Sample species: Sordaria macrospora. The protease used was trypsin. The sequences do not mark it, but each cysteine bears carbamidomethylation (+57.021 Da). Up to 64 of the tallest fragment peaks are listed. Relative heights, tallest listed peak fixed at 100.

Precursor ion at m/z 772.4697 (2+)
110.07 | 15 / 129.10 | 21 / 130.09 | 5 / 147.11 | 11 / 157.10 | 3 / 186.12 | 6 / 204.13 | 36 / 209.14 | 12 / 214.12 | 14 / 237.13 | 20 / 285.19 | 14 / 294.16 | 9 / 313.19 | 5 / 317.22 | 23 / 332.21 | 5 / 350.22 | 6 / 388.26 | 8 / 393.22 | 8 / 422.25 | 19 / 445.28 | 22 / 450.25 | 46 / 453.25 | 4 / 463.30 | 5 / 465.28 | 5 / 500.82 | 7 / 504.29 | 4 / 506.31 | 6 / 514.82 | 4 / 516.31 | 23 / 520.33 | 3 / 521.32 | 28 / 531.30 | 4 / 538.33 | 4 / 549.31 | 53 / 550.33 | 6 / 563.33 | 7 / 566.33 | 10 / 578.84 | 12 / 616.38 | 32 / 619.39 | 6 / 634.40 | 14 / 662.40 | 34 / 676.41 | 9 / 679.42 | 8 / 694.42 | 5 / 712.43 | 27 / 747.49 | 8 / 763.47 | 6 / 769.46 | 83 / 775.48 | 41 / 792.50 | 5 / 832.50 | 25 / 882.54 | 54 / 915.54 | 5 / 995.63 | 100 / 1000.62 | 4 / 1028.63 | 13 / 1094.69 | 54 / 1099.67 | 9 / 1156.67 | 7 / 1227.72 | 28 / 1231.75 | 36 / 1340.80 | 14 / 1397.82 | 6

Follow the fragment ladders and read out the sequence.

Charge 2+ and m/z 772.4697 put the neutral mass of the precursor at 1542.925 Da.

Reading the y ions from the C-terminus, with water plus a proton (19.018) as the start:
y1 147.11: +128.09 = K
y2 204.13: +57.02 = G
y3 317.22: +113.09 = L/I
y4 388.26: +71.04 = A
y5 445.28: +57.02 = G
y6 516.31: +71.03 = A
y8 712.43: +196.12 = maybe P + V; order not shown
y9 769.46: +57.03 = G
y10 882.54: +113.08 = L/I
y11 995.63: +113.09 = L/I
y12 1094.69: +99.06 = V
y13 1231.75: +137.06 = H
From the final y ion to the whole peptide (MH+): 312.18 = a gap, left open

b series, reading in from the N-terminus, initial value a proton (1.007):
b? 157.10: +156.09 = maybe R, or G + V; order not shown
b? 214.12: +57.02 = G
b? 313.19: +99.07 = V
b? 450.25: +137.06 = H
b? 549.31: +99.06 = V
b? 662.40: +113.09 = L/I
b? 775.48: +113.08 = L/I
b? 832.50: +57.02 = G
b? 1028.63: +196.13 = maybe P + V; order not shown
b? 1099.67: +71.04 = A
b? 1156.67: +57.00 = G
b? 1227.72: +71.05 = A
b? 1340.80: +113.08 = L/I
b? 1397.82: +57.02 = G
Beyond the last b ion, up to the whole peptide (MH+, less water): 128.10 = K

These steps get as far as <156.09>GVHVLLG<196.13>AGALGK, leaving the gaps open. Read L as L or I.

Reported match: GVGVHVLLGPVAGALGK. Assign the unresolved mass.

156.09 = GV (calculated 156.090)
196.13 = PV (calculated 196.121)
Total: 1542.925 Da calculated, 1542.925 Da from the precursor.

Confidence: very strong, 99%
Assigned peaks: 129.10 a2 | 130.09 y1-NH3 | 147.11 y1 | 157.10 b2 | 186.12 a3 | 204.13 y2 | 209.14 internal-VH-CO | 214.12 b3 | 237.13 internal-VH | 285.19 a4 | 294.16 internal-GVH | 313.19 b4 | 317.22 y3 | 350.22 internal-HVL | 388.26 y4 | 393.22 internal-VGVH | 422.25 a5 | 445.28 y5 | 450.25 b5 | 463.30 internal-HVLL | 465.28 b10^2 | 514.82 b11^2 | 516.31 y6 | 521.32 a6 | 531.30 b6-H2O | 549.31 b6 | 550.33 b12^2 | 578.84 b13^2 | 616.38 y13^2 | 634.40 a7 | 662.40 b7 | 694.42 y15^2 | 712.43 y8 | 747.49 a8 | 763.47 prec-H2O^2 | 769.46 y9 | 775.48 b8 | 832.50 b9 | 882.54 y10 | 995.63 y11 | 1028.63 b11 | 1094.69 y12 | 1099.67 b12 | 1156.67 b13 | 1227.72 b14 | 1231.75 y13 | 1340.80 b15 | 1397.82 b16